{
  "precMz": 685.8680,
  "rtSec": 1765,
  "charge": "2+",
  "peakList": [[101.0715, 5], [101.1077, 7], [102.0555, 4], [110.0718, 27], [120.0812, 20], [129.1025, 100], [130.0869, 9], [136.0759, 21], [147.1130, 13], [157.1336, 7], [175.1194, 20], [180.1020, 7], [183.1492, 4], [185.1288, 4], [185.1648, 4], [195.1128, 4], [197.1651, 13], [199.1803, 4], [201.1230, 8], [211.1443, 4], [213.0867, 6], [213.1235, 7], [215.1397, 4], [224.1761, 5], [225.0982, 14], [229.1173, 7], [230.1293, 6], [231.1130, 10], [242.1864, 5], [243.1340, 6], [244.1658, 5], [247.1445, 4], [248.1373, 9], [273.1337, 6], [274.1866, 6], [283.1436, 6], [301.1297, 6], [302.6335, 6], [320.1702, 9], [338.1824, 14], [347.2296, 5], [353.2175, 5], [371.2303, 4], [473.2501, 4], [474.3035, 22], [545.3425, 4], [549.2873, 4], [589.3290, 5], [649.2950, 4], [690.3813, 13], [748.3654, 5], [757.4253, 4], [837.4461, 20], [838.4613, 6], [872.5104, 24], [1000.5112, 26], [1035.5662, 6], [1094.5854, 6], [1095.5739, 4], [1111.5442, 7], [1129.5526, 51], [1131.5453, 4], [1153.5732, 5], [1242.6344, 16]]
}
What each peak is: 175.1194 (y1+), 274.1866 (y2+), 474.3035 (y4+), 589.3290 (y5+), 690.3813 (y6+), 837.4461 (y7+), 1000.5112 (y8+), 1129.5526 (y9+), 1242.6344 (y10+), 242.1864 (b2+), 371.2303 (b3+), 549.2873 (b9++), 1111.5442 (y9-H2O+), 224.1761 (b2-H2O+), 353.2175 (b3-H2O+), 101.1077 (a1+), 102.0555 (immonium E), 120.0812 (immonium F), 136.0759 (immonium Y)
Possible peptides:
- KIEYFTDSIVR (99%)
Modifications: none; Molecular formula: C63H99N15O19; Precursor mass error: -2.0 ppm; Backbone bonds with an ion: 9 of 10; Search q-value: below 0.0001; From protein: Transmembrane emp24 domain containing protein (EmuJ_000544600, A0A068Y094); Species: Echinococcus multilocularis

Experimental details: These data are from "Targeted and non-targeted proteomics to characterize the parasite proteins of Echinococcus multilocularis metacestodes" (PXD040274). The sample comes from Echinococcus multilocularis. Sample details: material: metacestode vesicle tissue; method: nanoLC C18, Q Exactive, data-dependent label-free. Proteolytic enzyme: trypsin. The experiment used HCD for fragmentation.